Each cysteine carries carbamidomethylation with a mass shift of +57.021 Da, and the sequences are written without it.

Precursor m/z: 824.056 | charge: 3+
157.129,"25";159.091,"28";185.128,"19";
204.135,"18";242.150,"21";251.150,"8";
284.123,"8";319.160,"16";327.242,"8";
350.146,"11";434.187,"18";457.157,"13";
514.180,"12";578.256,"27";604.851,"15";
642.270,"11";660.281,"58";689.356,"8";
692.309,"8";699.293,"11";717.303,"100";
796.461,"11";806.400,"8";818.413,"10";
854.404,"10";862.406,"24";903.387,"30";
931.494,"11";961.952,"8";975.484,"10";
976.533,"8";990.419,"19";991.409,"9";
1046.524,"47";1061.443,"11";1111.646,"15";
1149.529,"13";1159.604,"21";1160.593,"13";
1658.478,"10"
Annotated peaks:
204.135 y2 +GK
319.160 y3 +D
434.187 y4 +D
660.281 y6 +PE
717.303 y7 +G
903.387 y8 +W
990.419 y9 +S
1061.443 y10 +A
185.128 b2 +AL
242.150 b3 +G
818.413 b8
931.494 b9 +I
1046.524 b10 +D
1159.604 b11 +I
642.270 y6-H2O
699.293 y7-H2O
350.146 y7-H2O(2+)
251.150 internal-HI
284.123 internal-GPE
457.157 internal-PEDD
514.180 internal-PEDDG
578.256 internal-PDHID
159.091 immonium W
Leading candidate: ALGLNPDHIDIYSASWGPEDDGK
Assignment confidence: firm
Calculated mass: 2469.1448 Da | Intensity explained: 72% | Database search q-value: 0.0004 | Observed mass: 2469.146 Da

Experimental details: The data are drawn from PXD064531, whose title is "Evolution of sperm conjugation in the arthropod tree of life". Sample conditions: organism: Lepyronia quadrangularis; material: spermatostyles (pooled from several males); extract: SDS-PAGE gel slice, in-gel tryptic digest; fraction: gel slice 2. Proteins were proteolysed with trypsin. The mass spectrometer was Orbitrap Fusion Lumos.